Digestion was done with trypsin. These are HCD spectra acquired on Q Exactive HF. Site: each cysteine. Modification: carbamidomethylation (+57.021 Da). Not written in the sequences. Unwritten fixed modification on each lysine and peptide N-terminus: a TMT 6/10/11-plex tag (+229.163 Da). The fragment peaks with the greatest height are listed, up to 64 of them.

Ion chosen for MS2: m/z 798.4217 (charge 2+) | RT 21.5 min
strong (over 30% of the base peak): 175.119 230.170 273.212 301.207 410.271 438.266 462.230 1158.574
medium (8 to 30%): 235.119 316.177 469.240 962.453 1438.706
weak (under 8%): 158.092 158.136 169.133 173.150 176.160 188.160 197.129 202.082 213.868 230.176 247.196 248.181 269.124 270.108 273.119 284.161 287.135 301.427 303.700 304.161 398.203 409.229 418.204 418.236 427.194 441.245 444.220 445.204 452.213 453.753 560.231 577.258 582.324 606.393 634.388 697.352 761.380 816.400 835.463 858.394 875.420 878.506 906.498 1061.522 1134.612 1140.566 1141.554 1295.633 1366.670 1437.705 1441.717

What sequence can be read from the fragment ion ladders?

A neutral mass of 1594.829 Da follows from the precursor at m/z 798.4217 with charge 2+.

The y ions, taken from the C-terminus, build up from water plus a proton (19.018):
y1 175.119: +156.101 = R
y2 304.161: +129.042 = E
y4 462.230: +158.069 = tentatively A + S, or G + T, order unknown
y5 577.258: +115.028 = D
y7 761.380: +184.122 = tentatively A + L/I, order unknown
y8 875.420: +114.040 = N
y9 962.453: +87.033 = S
y10 1061.522: +99.069 = V
y11 1158.574: +97.052 = P
y12 1295.633: +137.059 = H
Beyond the last y ion, up to the whole peptide (MH+): 300.20 = A with the terminal +229.16

In the b series, reading runs from the N-terminus and begins at a proton (1.007):
b1 301.207: +300.200 = A with the terminal +229.16
b2 438.266: +137.059 = H
b4 634.388: +196.122 = tentatively P + V, order unknown
b6 835.463: +201.075 = tentatively N + S, order unknown
b7 906.498: +71.035 = A
b9 1134.612: +228.114 = tentatively D + L/I, or E + V, order unknown

Given the precursor mass, the b ion at 906.498 and the y ion at 577.258 break bonds that are 113.09 apart: L/I

Putting the steps together: AHPVSNALD[158.069]ER. This is not a full sequence. Any L could be I.

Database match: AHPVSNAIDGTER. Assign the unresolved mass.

GT weighs 158.069, for the gap of 158.069.
The whole peptide comes to 1594.827 Da, against 1594.829 measured.

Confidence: firm
Fragment matches:
ion	m/z
y1+	175.119
y2+	304.161
y4+	462.230
y5+	577.258
y7+	761.380
y8+	875.420
y9+	962.453
y10+	1061.522
y11+	1158.574
y12+	1295.633
b1+	301.207
b2+	438.266
b4+	634.388
b6+	835.463
b6++	418.236
b7+	906.498
b7++	453.753
b9+	1134.612
y1-NH3+	158.092
y2-NH3+	287.135
y4-H2O+	444.220
y4-NH3+	445.204
y5-NH3+	560.231
y8-NH3+	858.394
y11-H2O+	1140.566
y11-NH3+	1141.554
b6-H2O++	409.229
a1+	273.212
a2+	410.271
a4+	606.393
a7+	878.506
int(PV-CO)	169.133
int(PV)	197.129
int(SN)	202.082
int(HP)	235.119
int(SNA)	273.119
int(PVS)	284.161
int(PVSN)	398.203
int(PVSNA)	469.240
int(PVSNAI)	582.324
tag ion	230.170